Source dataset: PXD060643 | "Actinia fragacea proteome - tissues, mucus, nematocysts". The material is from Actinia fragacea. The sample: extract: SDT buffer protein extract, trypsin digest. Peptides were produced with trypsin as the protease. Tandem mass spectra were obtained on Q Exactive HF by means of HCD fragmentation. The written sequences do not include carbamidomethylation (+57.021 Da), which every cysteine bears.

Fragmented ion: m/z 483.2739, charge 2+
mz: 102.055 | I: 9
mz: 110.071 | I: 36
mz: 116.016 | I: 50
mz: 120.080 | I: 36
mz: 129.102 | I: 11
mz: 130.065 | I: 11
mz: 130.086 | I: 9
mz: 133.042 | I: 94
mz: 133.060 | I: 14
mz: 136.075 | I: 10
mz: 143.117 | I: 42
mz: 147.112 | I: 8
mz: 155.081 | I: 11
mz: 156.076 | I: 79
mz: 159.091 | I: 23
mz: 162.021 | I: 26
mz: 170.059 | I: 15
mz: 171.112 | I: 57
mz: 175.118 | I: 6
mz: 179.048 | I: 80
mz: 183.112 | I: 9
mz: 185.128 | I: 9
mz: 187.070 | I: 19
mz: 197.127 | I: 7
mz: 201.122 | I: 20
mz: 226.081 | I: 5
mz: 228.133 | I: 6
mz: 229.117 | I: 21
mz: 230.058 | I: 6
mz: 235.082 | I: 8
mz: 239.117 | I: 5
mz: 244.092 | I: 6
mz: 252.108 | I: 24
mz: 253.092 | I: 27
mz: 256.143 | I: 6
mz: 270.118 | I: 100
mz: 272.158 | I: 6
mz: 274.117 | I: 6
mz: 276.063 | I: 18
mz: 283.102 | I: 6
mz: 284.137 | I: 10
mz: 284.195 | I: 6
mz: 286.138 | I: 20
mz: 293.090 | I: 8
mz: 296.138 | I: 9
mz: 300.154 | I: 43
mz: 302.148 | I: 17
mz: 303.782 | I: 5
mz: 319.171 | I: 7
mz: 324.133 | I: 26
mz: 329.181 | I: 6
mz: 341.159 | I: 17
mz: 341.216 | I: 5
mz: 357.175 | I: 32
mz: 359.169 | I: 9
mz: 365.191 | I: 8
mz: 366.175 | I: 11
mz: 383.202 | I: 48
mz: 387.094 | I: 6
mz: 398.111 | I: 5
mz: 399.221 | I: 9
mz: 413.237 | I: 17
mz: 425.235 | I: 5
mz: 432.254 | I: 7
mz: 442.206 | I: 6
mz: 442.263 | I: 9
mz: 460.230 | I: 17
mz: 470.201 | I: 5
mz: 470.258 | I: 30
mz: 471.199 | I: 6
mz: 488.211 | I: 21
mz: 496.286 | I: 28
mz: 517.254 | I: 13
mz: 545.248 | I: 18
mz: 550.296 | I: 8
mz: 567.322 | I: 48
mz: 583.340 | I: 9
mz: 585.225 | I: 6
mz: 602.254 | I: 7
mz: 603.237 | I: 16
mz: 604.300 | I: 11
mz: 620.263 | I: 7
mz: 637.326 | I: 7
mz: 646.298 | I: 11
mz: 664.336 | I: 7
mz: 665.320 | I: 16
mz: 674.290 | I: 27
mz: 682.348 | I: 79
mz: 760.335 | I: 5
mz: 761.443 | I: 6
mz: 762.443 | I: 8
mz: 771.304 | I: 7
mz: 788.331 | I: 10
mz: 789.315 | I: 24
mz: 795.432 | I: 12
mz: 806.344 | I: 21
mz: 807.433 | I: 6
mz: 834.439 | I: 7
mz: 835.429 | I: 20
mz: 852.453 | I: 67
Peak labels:
y1 +H 156.08
y2 +N 270.12
y3 +L 383.20
y4 +L 496.29
y5 +A 567.32
y6 +D 682.35
y7 +I 795.43
y8 +G 852.45
b2 +IG 171.11
b3 +I 284.20
b4 +D 399.22
b5 +A 470.26
b6 +L 583.34
y2-18 252.11
y2-17 253.09
y3-18 365.19
y3-17 366.18
y5-17 550.30
y6-18 664.34
y6-17 665.32
y8-18 834.44
y8-17 835.43
a2 143.12
a5 442.26
internal GID 286.14
internal IDA 300.15
internal LLN 341.22
internal GIDA 357.18
internal IDAL 413.24
immonium H 110.07
Proposed peptides:
1. IGIDALLNH (very high, 99%)
Intensity explained: 48%
Source protein: Uncharacterized protein LOC116294664 isoform X1 (LOC116294664, A0A6P8HZX9)
Order taken from the database: none